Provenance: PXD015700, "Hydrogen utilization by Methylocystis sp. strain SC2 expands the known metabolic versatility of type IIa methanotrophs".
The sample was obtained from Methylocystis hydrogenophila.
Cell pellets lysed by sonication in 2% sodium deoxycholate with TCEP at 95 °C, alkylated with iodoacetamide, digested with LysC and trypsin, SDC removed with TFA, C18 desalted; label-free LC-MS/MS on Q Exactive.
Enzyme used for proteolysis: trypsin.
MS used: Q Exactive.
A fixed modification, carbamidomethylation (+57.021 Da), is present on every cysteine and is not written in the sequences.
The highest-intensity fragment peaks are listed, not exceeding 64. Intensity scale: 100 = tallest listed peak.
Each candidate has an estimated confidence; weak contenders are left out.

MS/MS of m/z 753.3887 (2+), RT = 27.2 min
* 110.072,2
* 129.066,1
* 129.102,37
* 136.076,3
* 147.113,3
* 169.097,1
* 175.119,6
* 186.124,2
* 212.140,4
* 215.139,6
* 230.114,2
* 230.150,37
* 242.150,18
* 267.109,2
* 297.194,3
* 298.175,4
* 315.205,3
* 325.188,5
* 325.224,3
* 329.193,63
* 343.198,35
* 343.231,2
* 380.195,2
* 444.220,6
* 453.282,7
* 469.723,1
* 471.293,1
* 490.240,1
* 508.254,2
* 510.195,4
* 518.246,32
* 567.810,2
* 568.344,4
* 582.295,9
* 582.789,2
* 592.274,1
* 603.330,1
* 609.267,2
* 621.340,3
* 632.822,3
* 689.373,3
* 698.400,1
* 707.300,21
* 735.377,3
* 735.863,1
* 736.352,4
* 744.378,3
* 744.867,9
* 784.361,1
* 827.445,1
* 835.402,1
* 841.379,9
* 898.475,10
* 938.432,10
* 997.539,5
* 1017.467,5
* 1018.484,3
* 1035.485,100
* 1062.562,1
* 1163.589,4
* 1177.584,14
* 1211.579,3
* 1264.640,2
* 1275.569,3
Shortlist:
#1 GALTKPPGPQDDPGR, secure, 99%
PTMs: none
Precursor mass error: -0.4 ppm
Intensity explained: 75%
Cleavages seen: 10 of 14
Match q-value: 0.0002
Observed mass: 1504.763 Da
Order not shown by the fragments: G1-A2, P9-D11, P13-G14
Fragment matches: [(175.12, "y1"), (329.19, "y3"), (444.22, "y4"), (784.36, "y7"), (841.38, "y8"), (938.43, "y9"), (469.72, "y9^2"), (1035.49, "y10"), (518.25, "y10^2"), (1163.59, "y11"), (582.30, "y11^2"), (1264.64, "y12"), (632.82, "y12^2"), (129.07, "b2"), (242.15, "b3"), (343.20, "b4"), (471.29, "b5"), (568.34, "b6"), (1062.56, "b11"), (1177.58, "b12"), (1017.47, "y10-H2O"), (325.19, "b4-H2O"), (453.28, "b5-H2O"), (315.21, "a4"), (744.38, "precursor-H2O^2"), (744.87, "precursor-NH3^2"), (212.14, "int. TK-H2O"), (215.14, "int. LT"), (230.15, "int. TK"), (325.22, "int. LTK-H2O"), (343.23, "int. LTK"), (380.20, "int. PGPQ"), (592.27, "int. PPGPQD")]